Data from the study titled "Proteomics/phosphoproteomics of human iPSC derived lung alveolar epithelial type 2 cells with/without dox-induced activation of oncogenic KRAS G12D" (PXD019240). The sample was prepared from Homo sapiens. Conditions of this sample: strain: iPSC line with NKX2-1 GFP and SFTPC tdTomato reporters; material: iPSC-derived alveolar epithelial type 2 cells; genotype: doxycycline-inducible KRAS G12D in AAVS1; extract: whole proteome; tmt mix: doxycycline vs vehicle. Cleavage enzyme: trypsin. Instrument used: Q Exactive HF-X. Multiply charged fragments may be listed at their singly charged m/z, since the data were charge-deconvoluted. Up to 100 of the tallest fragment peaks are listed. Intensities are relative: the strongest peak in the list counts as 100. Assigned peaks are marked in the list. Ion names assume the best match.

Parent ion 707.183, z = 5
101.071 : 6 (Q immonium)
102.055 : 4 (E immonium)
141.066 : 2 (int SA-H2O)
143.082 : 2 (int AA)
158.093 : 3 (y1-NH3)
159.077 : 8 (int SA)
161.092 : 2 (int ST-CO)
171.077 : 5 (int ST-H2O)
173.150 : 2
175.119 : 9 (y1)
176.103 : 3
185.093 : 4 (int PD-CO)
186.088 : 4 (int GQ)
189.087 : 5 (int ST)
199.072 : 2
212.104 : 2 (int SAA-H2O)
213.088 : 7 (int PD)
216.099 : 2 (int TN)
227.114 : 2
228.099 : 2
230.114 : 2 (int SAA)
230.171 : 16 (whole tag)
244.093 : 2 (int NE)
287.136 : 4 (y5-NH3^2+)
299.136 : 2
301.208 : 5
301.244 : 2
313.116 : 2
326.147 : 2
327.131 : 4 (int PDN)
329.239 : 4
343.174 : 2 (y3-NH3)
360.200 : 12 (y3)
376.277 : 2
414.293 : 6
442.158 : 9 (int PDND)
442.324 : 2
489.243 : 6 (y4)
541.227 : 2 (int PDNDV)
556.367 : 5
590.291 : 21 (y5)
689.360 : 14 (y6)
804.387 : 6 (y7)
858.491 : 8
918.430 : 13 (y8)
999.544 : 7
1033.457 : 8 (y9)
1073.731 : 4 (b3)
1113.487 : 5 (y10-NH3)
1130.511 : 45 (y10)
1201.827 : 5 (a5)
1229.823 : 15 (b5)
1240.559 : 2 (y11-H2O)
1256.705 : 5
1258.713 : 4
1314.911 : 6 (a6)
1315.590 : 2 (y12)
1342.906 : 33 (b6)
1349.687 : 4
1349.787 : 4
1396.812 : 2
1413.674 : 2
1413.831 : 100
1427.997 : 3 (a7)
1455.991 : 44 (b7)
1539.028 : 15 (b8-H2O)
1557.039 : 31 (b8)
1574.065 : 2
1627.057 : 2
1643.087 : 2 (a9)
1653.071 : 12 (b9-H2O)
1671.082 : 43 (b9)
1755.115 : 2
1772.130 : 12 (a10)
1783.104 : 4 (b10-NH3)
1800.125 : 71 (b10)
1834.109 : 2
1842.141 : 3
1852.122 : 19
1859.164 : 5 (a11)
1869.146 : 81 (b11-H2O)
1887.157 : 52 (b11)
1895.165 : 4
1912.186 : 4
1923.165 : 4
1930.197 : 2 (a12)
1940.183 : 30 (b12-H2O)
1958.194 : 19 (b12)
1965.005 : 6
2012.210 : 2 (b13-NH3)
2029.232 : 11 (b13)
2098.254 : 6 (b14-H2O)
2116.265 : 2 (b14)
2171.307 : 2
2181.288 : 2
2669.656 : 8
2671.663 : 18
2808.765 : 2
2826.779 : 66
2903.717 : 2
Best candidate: [TMT6plex]-K[TMT6plex]K[TMT6plex]EGVILTNESAASTGQPDNDVTEGQR (prob. 0.99)
Theoretical neutral mass: 3530.8785 Da | Share of listed intensity explained: 69% | Bonds covered: 21 of 26 | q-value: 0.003 | Source protein: RNA cytosine C(5)-methyltransferase NSUN2 (NSUN2, Q08J23) | Residues: 711-737 | Species: Homo sapiens